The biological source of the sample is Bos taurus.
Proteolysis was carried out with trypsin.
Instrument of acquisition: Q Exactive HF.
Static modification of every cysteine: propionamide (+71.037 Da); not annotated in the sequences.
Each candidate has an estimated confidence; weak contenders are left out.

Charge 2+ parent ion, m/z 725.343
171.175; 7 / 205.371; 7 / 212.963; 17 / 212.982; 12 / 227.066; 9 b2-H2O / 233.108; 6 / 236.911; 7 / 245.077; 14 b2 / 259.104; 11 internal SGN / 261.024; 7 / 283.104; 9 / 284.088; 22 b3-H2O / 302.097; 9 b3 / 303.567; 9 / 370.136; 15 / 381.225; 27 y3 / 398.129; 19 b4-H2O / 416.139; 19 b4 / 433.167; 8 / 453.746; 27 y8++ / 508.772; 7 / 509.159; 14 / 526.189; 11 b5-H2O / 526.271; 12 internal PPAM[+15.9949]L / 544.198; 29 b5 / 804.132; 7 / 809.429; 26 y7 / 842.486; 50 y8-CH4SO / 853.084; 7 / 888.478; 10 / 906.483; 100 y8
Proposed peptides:
1. [+27.9949]-ESGNQPPAM[+15.9949]LPHK 85%
Monoisotopic mass: 1448.6718 Da
Matched intensity: 72%
Bond coverage: 6 of 12
Protein: Glutathione S-transferase kappa (GSTK1, A0AAA9TW47)
Position in protein: 50-62
Measured neutral mass: 1448.671 Da
Stretches of unproven order: E1-S2, P7-L10, P11-K13